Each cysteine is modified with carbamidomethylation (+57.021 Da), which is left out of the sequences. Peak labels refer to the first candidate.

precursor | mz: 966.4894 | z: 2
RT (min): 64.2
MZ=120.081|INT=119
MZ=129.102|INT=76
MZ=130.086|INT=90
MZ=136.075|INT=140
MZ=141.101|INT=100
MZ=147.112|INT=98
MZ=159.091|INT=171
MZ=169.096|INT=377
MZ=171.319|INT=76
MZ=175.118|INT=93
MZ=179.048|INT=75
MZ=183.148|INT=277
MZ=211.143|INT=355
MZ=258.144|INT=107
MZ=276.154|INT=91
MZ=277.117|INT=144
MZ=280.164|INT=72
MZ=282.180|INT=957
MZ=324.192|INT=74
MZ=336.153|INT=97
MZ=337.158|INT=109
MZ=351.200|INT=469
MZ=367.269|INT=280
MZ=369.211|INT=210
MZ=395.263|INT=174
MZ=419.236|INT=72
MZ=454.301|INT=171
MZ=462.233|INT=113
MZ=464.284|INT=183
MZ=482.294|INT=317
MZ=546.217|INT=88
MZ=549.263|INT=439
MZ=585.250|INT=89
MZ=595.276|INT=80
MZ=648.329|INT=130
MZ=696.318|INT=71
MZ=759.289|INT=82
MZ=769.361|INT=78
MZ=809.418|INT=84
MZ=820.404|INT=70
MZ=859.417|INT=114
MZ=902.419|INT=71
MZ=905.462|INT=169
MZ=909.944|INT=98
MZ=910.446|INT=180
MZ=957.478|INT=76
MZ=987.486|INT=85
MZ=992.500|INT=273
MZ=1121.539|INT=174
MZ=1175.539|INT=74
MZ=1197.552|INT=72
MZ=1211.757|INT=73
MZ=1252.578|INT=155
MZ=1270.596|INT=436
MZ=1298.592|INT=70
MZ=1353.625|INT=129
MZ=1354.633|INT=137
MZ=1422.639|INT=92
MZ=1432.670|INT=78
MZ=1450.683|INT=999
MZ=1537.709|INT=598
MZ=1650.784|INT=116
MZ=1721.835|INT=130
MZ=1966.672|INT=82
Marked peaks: {"y13": 1450.683, "b3": 282.180, "y14": 1537.709, "y4": 549.263, "int. PA": 169.096, "b2": 211.143, "b5": 482.294, "a4": 367.269, "a2": 183.148, "y9": 992.500, "int. PALS": 369.211, "b5-H2O": 464.284, "y17^2+ iso1": 910.446, "b4": 395.263, "y10": 1121.539, "a5": 454.301, "immonium W": 159.091, "y8": 905.462, "y11": 1252.578, "y12 iso1": 1354.633, "y16": 1721.835, "y5": 648.329, "y12": 1353.625, "y15": 1650.784, "y3": 462.233, "y2-H2O": 258.144, "int. PA-CO": 141.101, "y1": 147.112, "y17^2+": 909.944, "y2": 276.154, "y1-NH3": 130.086, "int. PTMES": 546.217, "y13-H2O": 1432.670, "y14^2+": 769.361, "y1-H2O": 129.102, "parent-H2O^2+": 957.478}
Candidate: LPALSPTMESGSIVSWEK
ID confidence: very high
Modifications: none
Elemental formula: C86H138N20O28S
Precursor error: -3.5 ppm
Explained intensity: 72%
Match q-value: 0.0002
Observed mass: 1930.964 Da

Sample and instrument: Sample organism: Actinia fragacea. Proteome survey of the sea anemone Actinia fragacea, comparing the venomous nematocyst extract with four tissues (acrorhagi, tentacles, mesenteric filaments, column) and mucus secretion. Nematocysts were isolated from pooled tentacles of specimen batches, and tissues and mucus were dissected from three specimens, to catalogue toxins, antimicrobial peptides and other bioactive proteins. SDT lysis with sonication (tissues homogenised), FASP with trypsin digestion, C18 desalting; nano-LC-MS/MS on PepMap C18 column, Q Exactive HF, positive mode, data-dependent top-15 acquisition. Sample conditions: extract: SDT buffer protein extract, trypsin digest. Proteolytic enzyme: trypsin. Acquisition instrument: Q Exactive HF.